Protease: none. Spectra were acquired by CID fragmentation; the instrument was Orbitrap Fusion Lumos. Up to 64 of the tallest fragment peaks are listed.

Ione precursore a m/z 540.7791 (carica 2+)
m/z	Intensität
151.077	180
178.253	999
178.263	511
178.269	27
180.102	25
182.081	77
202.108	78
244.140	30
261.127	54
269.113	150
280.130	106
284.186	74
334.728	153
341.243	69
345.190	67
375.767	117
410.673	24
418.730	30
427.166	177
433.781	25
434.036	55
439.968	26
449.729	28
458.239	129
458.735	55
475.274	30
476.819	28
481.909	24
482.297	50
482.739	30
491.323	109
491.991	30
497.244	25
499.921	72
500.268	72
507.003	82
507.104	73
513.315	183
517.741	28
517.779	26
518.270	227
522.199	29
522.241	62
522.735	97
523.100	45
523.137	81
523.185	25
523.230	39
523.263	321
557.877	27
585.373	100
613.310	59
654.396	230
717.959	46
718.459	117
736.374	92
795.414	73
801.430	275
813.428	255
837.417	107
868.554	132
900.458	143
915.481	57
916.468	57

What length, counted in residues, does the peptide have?
9 residues long.

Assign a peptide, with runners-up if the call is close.
1) SRTPVLM(+15.99)NF, almost certain, 99%

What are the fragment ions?
y2	280.13
y3	427.17
y6	736.37
y7	837.42
b2	244.14
b3	345.19
b6	654.40
b7	801.43
b8	915.48
b8 2+	458.24
y4-H2O	522.24
y4-NH3	523.23
b8-NH3 2+	449.73

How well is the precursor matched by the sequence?
The mass error is +0.3 ppm, as the calculated m/z is 540.7790.

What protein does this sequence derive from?
Growth hormone-inducible transmembrane protein (GHITM, Q9H3K2), residues 146 to 154.

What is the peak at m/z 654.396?
m/z 654.396 is b6: the first 6 residues (SRTPVL), charge 1+.